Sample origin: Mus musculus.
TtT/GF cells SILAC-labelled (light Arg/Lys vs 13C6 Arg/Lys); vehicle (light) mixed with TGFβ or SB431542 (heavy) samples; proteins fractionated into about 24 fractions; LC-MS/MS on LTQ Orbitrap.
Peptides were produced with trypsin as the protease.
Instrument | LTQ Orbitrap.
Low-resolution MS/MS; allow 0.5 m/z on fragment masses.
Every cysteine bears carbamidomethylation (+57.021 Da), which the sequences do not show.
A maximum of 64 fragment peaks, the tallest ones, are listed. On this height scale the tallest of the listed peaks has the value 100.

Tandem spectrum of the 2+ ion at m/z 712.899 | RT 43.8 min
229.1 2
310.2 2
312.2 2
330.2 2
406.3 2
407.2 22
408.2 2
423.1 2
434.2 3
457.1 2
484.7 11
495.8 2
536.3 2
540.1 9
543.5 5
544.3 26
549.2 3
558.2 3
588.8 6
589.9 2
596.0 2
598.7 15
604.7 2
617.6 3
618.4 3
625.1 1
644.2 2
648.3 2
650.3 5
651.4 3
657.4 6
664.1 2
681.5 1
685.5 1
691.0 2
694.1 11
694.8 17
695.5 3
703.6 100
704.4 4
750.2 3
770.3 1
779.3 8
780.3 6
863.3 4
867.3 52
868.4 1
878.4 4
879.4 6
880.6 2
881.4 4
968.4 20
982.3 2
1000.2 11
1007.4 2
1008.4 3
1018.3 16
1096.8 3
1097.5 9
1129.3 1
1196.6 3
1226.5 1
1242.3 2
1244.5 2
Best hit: EVVETPLLHPER[Label:13C(6)] (confident)
Modifications: a heavy SILAC label on R12
Molecular formula: C57[13C]6H103N17O20
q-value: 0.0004
Protein: 26S proteasome regulatory subunit 7 (Psmc2, P46471)
Residues: 189-200
Protein's organism: Mus musculus
Precursor neutral mass: 1423.783 Da
Labelled peaks: 703.6 [parent-H2O++]; 867.3 [y7+]; 544.3 [y4+]; 407.2 [y3+]; 968.4 [y8+]; 1018.3 [b9+]; 598.7 [y10++]; 484.7 [y8++]; 540.1 [b5-H2O+]; 1097.5 [y9+]; 657.4 [y5+]; 863.3 [b8-H2O+]; 881.4 [b8+]; 1196.6 [y10+]; 750.2 [b7-H2O+]; 434.2 [y7++]; 558.2 [b5+]; 229.1 [b2+]; 648.3 [y11++]; 408.2 [y3+ M+1]; 868.4 [y7+ M+1]